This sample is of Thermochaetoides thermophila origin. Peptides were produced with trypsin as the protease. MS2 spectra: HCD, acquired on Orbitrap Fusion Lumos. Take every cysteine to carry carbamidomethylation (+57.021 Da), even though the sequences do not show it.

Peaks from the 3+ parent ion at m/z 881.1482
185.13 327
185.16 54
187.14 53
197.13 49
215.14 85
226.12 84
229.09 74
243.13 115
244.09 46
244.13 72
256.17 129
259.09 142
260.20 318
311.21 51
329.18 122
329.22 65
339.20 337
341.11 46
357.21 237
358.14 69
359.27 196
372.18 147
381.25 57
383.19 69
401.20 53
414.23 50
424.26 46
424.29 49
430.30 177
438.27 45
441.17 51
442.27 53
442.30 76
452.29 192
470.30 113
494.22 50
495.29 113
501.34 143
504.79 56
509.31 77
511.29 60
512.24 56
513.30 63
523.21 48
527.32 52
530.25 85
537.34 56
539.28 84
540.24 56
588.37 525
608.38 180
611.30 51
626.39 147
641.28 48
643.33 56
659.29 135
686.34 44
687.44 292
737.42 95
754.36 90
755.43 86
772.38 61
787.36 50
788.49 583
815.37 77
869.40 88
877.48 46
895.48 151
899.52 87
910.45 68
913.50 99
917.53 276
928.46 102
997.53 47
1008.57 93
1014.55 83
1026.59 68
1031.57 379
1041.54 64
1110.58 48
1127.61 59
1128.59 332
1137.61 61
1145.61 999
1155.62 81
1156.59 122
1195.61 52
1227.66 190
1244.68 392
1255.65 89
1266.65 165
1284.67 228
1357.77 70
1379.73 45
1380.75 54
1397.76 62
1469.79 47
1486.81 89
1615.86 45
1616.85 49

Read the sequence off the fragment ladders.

The precursor sits at m/z 881.1482 with charge 3+, so the neutral mass is 2640.423 Da.

y series | from C-terminus | start H2O + H+ (19.018):
y2 260.20: +241.18 = possibly K + L/I (order not shown)
y3 359.27: +99.07 = V
y4 430.30: +71.03 = A
y5 501.34: +71.04 = A
y6 588.37: +87.03 = S
y7 687.44: +99.07 = V
y8 788.49: +101.05 = T
y9 917.53: +129.04 = E
y10 1031.57: +114.04 = N
y11 1145.61: +114.04 = N
y12 1244.68: +99.07 = V
y13 1357.77: +113.09 = L/I
y14 1486.81: +129.04 = E
y15 1615.86: +129.05 = E
Last y -> MH+ (whole peptide): 1025.57 = a gap that this step does not resolve

b series from the N-terminal end, starting value H+ (1.007):
b2 185.13: +184.12 = possibly A + L/I (order not shown)
b3 256.17: +71.04 = A
b4 357.21: +101.04 = T
b5 470.30: +113.09 = L/I
b6 527.32: +57.02 = G
b7 626.39: +99.07 = V
b8 755.43: +129.04 = E
b10 913.50: +158.07 = possibly A + S, or G + T (order not shown)
b11 1026.59: +113.09 = L/I
b12 1155.62: +129.03 = E
b13 1284.67: +129.05 = E
b14 1397.76: +113.09 = L/I

Reading, N- to C-terminus: {184.12}ATLGVE{158.07}LEELVNNETVSAAV{241.18} (unresolved stretches are given as masses). Leu and Ile weigh the same, so both are written L.

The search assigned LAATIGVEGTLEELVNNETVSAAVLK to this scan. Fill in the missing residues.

- LA: calculated 184.121, observed 184.12
- GT: calculated 158.069, observed 158.07
- LK: calculated 241.179, observed 241.18
Whole peptide: calculated 2640.422 Da, measured 2640.423.

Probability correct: 0.99
Peak labels: 185.13 = b2 | 187.14 = int. TI-CO | 197.13 = int. TI-H2O | 215.14 = int. TI | 226.12 = int. AAT-H2O | 229.09 = int. NN | 243.13 = int. LE | 244.09 = int. NE | 244.13 = int. AAT | 256.17 = b3 | 259.09 = int. EE | 260.20 = y2 | 329.18 = int. VSAA | 329.22 = a4 | 339.20 = b4-H2O | 357.21 = b4 | 358.14 = int. NNE | 359.27 = y3 | 372.18 = int. LEE | 401.20 = int. EGTL | 430.30 = y4 | 442.30 = a5 | 452.29 = b5-H2O | 470.30 = b5 | 501.34 = y5 | 509.31 = b6-H2O | 527.32 = b6 | 588.37 = y6 | 608.38 = b7-H2O | 626.39 = b7 | 687.44 = y7 | 737.42 = b8-H2O | 755.43 = b8 | 788.49 = y8 | 895.48 = b10-H2O | 899.52 = y9-H2O | 913.50 = b10 | 917.53 = y9 | 1008.57 = b11-H2O | 1014.55 = y10-NH3 | 1026.59 = b11 | 1031.57 = y10 | 1127.61 = y11-H2O | 1128.59 = y11-NH3 | 1137.61 = b12-H2O | 1145.61 = y11 | 1155.62 = b12 | 1227.66 = y12-NH3 | 1244.68 = y12 | 1266.65 = b13-H2O | 1284.67 = b13 | 1357.77 = y13 | 1379.73 = b14-H2O | 1380.75 = b14-H2O isotope | 1397.76 = b14 | 1469.79 = y14-NH3 | 1486.81 = y14 | 1615.86 = y15 | 1616.85 = y15 isotope